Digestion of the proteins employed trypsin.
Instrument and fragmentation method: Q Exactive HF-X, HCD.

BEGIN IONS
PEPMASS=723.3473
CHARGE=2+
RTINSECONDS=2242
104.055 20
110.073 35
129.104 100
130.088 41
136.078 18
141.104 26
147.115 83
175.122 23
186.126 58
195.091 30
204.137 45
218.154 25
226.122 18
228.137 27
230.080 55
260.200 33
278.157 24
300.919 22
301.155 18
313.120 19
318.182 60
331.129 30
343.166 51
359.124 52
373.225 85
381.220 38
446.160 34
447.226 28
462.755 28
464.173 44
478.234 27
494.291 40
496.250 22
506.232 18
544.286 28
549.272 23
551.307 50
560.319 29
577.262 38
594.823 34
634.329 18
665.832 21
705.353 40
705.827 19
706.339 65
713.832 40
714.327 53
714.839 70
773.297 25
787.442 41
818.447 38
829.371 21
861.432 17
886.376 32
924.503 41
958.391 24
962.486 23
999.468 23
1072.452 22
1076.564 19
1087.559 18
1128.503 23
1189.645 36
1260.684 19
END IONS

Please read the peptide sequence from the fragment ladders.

The precursor's neutral mass is 1444.680 Da, given m/z 723.3473 and charge 2+.

Take water plus a proton (19.018) as the start and read the y series from the C-terminus:
y1 147.115: +128.097 = K
y2 204.137: +57.022 = G
y3 318.182: +114.045 = N
y4 447.226: +129.044 = E
y? 787.442: +340.216 = residues left unassigned
y? 924.503: +137.061 = H
y? 1087.559: +163.056 = Y
Spacing between the final y ion and MH+: 358.13 = residues left unassigned

b series read N-terminus first; origin at a proton (1.007):
b2 230.080: +229.073 = a gap consistent with D + N
b3 359.124: +129.044 = E
b? 773.297: +414.173 = residues left unassigned
b? 886.376: +113.079 = L/I
b? 999.468: +113.092 = L/I
b? 1128.503: +129.035 = E
MH+ - H2O - last b ion: 299.17 = a gap consistent with L/I + W

Between the cleavages of b 773.297 and y 787.442, by the precursor mass: 114.04 = N

Result: <gap 229.073>EYHNLLENGK, incomplete where a mass is shown. L stands for leucine or isoleucine, which have the same mass.

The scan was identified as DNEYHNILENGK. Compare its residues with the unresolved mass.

DN accounts for the 229.073 gap (calc. 229.070).
Peptide mass: 1444.658 Da (calculated).

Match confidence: 0.99
Peak labels: 147.115 [y1 +K] | 204.137 [y2 +G] | 318.182 [y3 +N] | 447.226 [y4 +E] | 787.442 [y7 +NIL] | 924.503 [y8 +H] | 462.755 [y8++] | 1087.559 [y9 +Y] | 544.286 [y9++] | 665.832 [y11++ +NE] | 230.080 [b2 +DN] | 359.124 [b3 +E] | 773.297 [b6 +YHN] | 886.376 [b7 +I] | 999.468 [b8 +L] | 1128.503 [b9 +E] | 129.104 [y1-H2O] | 130.088 [y1-NH3] | 186.126 [y2-H2O] | 301.155 [y3-NH3] | 331.129 [a3] | 714.839 [parent-NH3++] | 110.073 [imm H] | 136.078 [imm Y]